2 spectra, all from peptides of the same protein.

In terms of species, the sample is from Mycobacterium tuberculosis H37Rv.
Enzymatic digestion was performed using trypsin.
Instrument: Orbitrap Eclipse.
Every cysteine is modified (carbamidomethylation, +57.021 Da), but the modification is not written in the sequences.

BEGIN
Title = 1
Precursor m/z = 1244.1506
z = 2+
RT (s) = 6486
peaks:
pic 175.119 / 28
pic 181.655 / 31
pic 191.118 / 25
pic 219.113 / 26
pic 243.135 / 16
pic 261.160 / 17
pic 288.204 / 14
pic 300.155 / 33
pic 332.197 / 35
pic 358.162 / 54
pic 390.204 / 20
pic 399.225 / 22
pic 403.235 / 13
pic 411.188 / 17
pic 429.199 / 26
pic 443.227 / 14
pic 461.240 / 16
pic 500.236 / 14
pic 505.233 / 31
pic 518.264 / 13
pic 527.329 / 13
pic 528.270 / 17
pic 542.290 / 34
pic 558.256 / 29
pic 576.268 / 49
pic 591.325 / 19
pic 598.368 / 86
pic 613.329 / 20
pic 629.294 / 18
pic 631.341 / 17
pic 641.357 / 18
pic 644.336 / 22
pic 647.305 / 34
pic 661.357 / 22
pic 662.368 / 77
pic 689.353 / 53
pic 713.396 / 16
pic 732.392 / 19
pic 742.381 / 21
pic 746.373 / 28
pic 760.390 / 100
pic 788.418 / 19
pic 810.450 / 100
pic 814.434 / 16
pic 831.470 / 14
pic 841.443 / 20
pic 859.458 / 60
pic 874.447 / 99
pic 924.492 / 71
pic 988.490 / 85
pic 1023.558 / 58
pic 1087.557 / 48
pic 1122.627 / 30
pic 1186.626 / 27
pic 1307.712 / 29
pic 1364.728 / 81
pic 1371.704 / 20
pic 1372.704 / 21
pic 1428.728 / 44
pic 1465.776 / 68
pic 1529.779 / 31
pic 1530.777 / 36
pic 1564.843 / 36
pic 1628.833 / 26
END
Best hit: AFLEDLAVVTGGQVVNPDAGM[Oxidation]VLR - 99%
Fragment assignments: 175.119 [y1], 191.118 [a2], 219.113 [b2], 243.135 [internal LE], 261.160 [internal FL], 288.204 [y2], 300.155 [internal DLA], 332.197 [b3], 358.162 [internal LED], 390.204 [internal FLE], 399.225 [internal DLAV], 429.199 [internal EDLA], 443.227 [b4-H2O], 461.240 [b4], 505.233 [internal FLED], 527.329 [y5-CH4SO], 558.256 [b5-H2O], 576.268 [b5], 591.325 [y5], 598.368 [y6-CH4SO], 661.357 [a6], 662.368 [y6], 689.353 [b6], 713.396 [y7-CH4SO], 732.392 [a7], 742.381 [b7-H2O], 760.390 [b7], 810.450 [y8-CH4SO], 841.443 [b8-H2O], 859.458 [b8], 874.447 [y8], 924.492 [y9-CH4SO], 988.490 [y9], 1023.558 [y10-CH4SO], 1087.557 [y10], 1122.627 [y11-CH4SO], 1186.626 [y11], 1307.712 [y13-CH4SO], 1364.728 [y14-CH4SO], 1371.704 [y13], 1372.704 [y13 isotope], 1428.728 [y14], 1465.776 [y15-CH4SO], 1529.779 [y15], 1530.777 [y15 isotope], 1564.843 [y16-CH4SO], 1628.833 [y16]

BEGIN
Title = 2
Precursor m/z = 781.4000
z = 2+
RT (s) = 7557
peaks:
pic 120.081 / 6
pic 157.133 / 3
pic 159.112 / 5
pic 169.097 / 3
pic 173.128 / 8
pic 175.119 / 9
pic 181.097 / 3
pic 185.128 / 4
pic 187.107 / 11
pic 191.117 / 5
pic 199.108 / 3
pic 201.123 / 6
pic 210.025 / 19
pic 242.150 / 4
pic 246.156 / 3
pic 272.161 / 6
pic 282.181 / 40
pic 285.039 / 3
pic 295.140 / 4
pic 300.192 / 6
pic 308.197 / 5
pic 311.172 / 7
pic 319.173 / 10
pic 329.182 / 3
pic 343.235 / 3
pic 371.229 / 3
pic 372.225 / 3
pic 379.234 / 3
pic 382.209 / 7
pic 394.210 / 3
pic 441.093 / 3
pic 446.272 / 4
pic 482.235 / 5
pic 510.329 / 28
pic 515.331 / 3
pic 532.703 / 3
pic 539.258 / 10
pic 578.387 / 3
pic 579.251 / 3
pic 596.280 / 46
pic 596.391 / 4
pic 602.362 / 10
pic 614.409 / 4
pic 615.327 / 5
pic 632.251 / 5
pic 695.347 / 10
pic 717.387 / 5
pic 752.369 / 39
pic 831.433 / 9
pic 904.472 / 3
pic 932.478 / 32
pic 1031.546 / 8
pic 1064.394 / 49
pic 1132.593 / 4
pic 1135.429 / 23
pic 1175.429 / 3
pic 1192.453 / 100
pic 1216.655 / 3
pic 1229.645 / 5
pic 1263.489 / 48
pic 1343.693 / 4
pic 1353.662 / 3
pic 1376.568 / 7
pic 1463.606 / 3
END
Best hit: AFGGPTVTNDGVTVAR - 99%
Fragment assignments: 120.081 [immonium F], 175.119 [y1], 191.117 [a2], 246.156 [y2], 446.272 [y4], 602.362 [y6], 615.327 [y12 2+], 717.387 [y7], 831.433 [y8], 932.478 [y9], 1031.546 [y10], 1132.593 [y11], 1229.645 [y12], 1343.693 [y14]

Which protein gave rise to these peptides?
Chaperonin GroEL 1 (groEL1, P9WPE9).

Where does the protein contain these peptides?
AFGGPTVTNDGVTVAR (42-57), AFLEDLAVVTGGQVVNPDAGMVLR (285-308).

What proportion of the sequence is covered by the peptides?
Coverage by residue: 40 of 539 (7%).